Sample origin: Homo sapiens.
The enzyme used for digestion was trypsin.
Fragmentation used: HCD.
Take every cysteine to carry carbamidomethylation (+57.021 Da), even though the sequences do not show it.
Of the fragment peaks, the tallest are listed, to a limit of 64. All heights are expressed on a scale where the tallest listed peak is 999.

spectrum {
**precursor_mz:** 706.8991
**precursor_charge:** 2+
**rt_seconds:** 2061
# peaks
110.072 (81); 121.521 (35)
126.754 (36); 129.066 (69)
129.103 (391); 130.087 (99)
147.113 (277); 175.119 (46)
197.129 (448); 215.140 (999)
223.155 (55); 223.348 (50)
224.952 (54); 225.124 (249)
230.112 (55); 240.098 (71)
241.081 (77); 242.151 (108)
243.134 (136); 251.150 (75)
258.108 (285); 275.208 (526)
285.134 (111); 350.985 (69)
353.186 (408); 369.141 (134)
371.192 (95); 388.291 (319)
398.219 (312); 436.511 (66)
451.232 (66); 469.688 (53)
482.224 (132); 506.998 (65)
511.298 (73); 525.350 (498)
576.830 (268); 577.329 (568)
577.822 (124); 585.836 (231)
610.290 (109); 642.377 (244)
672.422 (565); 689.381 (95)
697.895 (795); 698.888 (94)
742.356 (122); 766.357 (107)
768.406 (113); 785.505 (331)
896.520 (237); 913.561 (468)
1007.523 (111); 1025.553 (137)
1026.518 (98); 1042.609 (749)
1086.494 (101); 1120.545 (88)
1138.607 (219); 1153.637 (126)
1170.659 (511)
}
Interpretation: EIQEQLFHIKK
Probability correct: 0.99
Modifications: none
Formula: C65H105N17O18
Theoretical neutral mass: 1411.7823 Da
Precursor error: +0.9 ppm
Protein: Protein associated with UVRAG as autophagy enhancer (RUBCNL, Q9H714)
Order not fixed by the main ion series: none
Identified fragments: 215.140 [a2] | 697.895 [p-H2O++] | 1042.609 [y8] | 577.329 [y9-NH3++] | 672.422 [y5] | 275.208 [y2] | 1170.659 [y9] | 525.350 [y4] | 913.561 [y7] | 353.186 [b3-H2O] | 129.103 [y1-H2O] | 785.505 [y6] | 388.291 [y3] | 398.219 [internal LFH] | 258.108 [internal QE] | 147.113 [y1] | 576.830 [y9-H2O++] | 225.124 [b2-H2O] | 642.377 [y10++] | 585.836 [y9++] | 243.134 [b2] | 482.224 [b4-H2O] | 1153.637 [y9-NH3] | 285.134 [internal FH] | 610.290 [b5-H2O] | 242.151 [internal IQ] | 130.087 [y1-NH3] | 371.192 [b3] | 110.072 [immonium H] | 251.150 [internal HI] | 240.098 [internal QE-H2O] | 223.155 [internal HI-CO] | 230.112 [internal QE-CO]